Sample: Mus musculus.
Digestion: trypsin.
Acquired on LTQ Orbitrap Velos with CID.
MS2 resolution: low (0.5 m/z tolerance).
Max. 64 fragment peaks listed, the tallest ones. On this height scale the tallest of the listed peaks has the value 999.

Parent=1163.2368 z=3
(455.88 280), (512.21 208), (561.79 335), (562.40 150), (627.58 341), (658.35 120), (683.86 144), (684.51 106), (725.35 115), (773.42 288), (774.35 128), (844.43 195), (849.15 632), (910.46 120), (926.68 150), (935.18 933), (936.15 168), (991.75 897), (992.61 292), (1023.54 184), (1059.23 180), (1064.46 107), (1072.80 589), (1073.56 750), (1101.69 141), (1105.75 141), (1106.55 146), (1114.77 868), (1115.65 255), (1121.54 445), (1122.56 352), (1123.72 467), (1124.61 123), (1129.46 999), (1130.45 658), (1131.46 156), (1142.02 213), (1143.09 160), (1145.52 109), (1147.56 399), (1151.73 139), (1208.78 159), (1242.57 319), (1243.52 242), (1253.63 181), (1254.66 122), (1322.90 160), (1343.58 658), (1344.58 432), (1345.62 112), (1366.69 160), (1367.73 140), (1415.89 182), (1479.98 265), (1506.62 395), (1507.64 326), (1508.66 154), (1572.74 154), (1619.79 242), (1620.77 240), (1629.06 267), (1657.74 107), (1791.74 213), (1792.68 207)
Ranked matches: {"[TMT6plex]-VASGNDHLVMLTNDGDLYTLGC[Nethylmaleimide]GEQGQLGR": "99%"}
Mods: a TMT 6/10/11-plex tag on the N-terminus and N-ethylmaleimide on C22
Elemental formula: C144[13C]4H236N41[15N]O51S2
Calculated mass: 3486.6711 Da
Bonds covered: 17 of 29
Assignments:
- 844.43: y8
- 1129.46: y10
- 1242.57: y11
- 1343.58: y12
- 1506.62: y13
- 1619.79: y14
- 1791.74: y16
- 773.42: b6
- 910.46: b7
- 455.88: b7^2
- 1023.54: b8
- 561.79: b9^2
- 1253.63: b10
- 627.58: b10^2
- 1366.69: b11
- 683.86: b11^2
- 849.15: b14^2
- 935.18: b16^2
- 991.75: b17^2
- 1072.80: b18^2
- 1123.72: b19^2
- 1208.78: b21^2
- 1322.90: b22^2
- 1479.98: b25^2
- 1629.06: b28^2
- 1657.74: b29^2
- 512.21: y5-18 or b8^2
- 658.35: y6 or b5
- 1064.46: b18-17^2 or b18-18^2
- 1415.89: y25^2 or b24^2
- 774.35: b6+i
- 1130.45: y10+i
- 1243.52: y11+i
- 1254.66: b10+i
- 1344.58: y12+i
- 1367.73: b11+i
- 1507.64: y13+i
- 1620.77: y14+i
- 1792.68: y16+i